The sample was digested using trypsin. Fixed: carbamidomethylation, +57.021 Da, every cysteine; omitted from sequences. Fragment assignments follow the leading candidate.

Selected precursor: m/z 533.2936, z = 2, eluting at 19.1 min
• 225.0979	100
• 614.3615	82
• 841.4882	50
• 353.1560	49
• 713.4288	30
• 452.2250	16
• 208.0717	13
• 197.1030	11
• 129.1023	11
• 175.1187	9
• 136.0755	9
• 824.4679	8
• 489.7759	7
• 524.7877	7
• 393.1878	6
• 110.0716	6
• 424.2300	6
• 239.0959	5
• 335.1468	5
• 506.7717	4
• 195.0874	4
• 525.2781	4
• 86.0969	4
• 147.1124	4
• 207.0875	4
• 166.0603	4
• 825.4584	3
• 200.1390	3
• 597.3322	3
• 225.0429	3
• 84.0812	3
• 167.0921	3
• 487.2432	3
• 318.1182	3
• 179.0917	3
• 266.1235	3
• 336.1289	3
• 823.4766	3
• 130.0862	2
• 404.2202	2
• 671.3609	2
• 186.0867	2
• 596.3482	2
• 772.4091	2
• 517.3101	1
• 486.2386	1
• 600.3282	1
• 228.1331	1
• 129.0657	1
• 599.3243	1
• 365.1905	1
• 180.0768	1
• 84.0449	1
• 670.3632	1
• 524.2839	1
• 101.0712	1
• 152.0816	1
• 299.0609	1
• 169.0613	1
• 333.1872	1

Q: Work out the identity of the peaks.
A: 175.1187 is y1, 333.1872 is y3, 404.2202 is y4, 517.3101 is y5, 614.3615 is y6, 713.4288 is y7, 841.4882 is y8, 489.7759 is y9(2+), 225.0979 is b2, 353.1560 is b3, 452.2250 is b4, 596.3482 is y6-H2O, 597.3322 is y6-NH3, 823.4766 is y8-H2O, 824.4679 is y8-NH3, 207.0875 is b2-H2O, 335.1468 is b3-H2O, 336.1289 is b3-NH3, 197.1030 is a2, 424.2300 is a4, 524.2839 is p-H2O(2+), 200.1390 is int. QV-CO, 228.1331 is int. QV, 266.1235 is int. HQ, 365.1905 is int. HQV, 84.0449 is immonium Q-NH3, 86.0969 is immonium L/I, 101.0712 is immonium Q, 110.0716 is immonium H

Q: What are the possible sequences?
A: SHQVPLASAR
Conf.: 0.99